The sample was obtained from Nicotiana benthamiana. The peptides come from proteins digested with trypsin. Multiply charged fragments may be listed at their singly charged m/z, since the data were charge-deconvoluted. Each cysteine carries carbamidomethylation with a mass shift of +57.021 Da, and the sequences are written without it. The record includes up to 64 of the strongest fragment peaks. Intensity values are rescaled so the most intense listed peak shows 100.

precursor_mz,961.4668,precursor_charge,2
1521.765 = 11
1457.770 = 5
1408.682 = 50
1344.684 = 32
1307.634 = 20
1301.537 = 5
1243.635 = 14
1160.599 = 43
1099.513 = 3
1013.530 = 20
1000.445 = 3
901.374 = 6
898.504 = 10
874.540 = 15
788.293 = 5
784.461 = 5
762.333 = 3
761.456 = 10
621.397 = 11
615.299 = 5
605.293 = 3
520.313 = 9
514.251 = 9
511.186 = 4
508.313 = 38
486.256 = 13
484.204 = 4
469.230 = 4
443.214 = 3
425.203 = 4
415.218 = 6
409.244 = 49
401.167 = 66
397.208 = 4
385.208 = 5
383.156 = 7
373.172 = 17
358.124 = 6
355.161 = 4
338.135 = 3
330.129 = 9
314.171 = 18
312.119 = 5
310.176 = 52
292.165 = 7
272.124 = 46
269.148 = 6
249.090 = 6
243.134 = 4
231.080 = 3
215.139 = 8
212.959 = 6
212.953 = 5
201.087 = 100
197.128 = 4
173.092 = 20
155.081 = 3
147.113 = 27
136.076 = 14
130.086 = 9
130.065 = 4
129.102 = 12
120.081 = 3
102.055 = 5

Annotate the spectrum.
147.113 is y1 +K | 310.176 is y2 +Y | 409.244 is y3 +V | 508.313 is y4 +V | 621.397 is y5 +I | 784.461 is y6 +Y | 898.504 is y7 +N | 1013.530 is y8 +D | 1160.599 is y9 +F | 1307.634 is y10 +M[+15.9949] | 1408.682 is y11 +T | 1521.765 is y12 +I | 201.087 is b2 +AE | 272.124 is b3 +A | 401.167 is b4 +E | 514.251 is b5 +I | 615.299 is b6 +T | 762.333 is b7 +M[+15.9949] | 1301.537 is b11 | 129.102 is y1-H2O | 130.086 is y1-NH3 | 292.165 is y2-H2O | 1243.635 is y10-CH4SO | 1344.684 is y11-CH4SO | 1457.770 is y12-CH4SO | 383.156 is b4-H2O | 173.092 is a2 | 373.172 is a4 | 486.256 is a5 | 197.128 is int IT-H2O | 215.139 is int IT | 231.080 is int TM[+15.9949]-H2O | 243.134 is int EI | 249.090 is int TM[+15.9949] | 312.119 is int EAE-H2O | 314.171 is int AEI | 330.129 is int EAE | 415.218 is int AEIT | 443.214 is int EAEI | 511.186 is int TM[+15.9949]FD | 102.055 is imm E | 120.081 is imm F | 136.076 is imm Y

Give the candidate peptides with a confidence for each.
1. AEAEITM[+15.9949]FDNYIVVYK	very strong

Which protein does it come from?
Coatomer subunit zeta (LOC104234157, A0A1U7XHM9, Nicotiana sylvestris), residues 84 to 99; the same sequence is also encoded elsewhere (other genes: 1).

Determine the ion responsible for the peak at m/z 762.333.
At m/z 762.333: b7, corresponding to the first 7 residues (AEAEITM), charge 1+.